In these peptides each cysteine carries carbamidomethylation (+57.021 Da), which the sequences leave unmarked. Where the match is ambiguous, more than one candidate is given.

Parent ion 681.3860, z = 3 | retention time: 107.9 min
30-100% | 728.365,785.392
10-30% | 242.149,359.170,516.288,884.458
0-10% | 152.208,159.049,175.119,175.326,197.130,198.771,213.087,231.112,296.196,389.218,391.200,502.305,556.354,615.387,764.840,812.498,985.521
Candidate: LQFLLPVVFTVGPDVNQR
Probability: 99%
Calculated monoisotopic mass: 2041.1360 Da; Matched intensity: 83%; Backbone bonds with an ion: 9 of 17; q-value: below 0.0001; From protein: Band 7 domain-containing protein (SMACR_07504, A0A8S8ZGI3); Species: Sordaria macrospora; Residues whose order the peaks leave open: L1-Q2, P6-T10, P13-D14, V15-Q17
Peak identities: 175.119 (y1), 197.130 (internal-PV), 213.087 (internal-PD), 242.149 (b2), 296.196 (internal-PVV), 389.218 (b3), 502.305 (b4), 516.288 (y4), 615.387 (b5), 728.365 (y6), 785.392 (y7), 884.458 (y8)

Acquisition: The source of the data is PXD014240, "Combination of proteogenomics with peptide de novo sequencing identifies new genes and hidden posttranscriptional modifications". The sample is from Sordaria macrospora. Conditions of this sample: strain: R19027 (wild type); genotype: wild type; genome: PRJNA391581; material: mycelium; time: 7 days; medium: BMM liquid medium; method: trypsin digestion, pH 8. Protein cleavage by trypsin.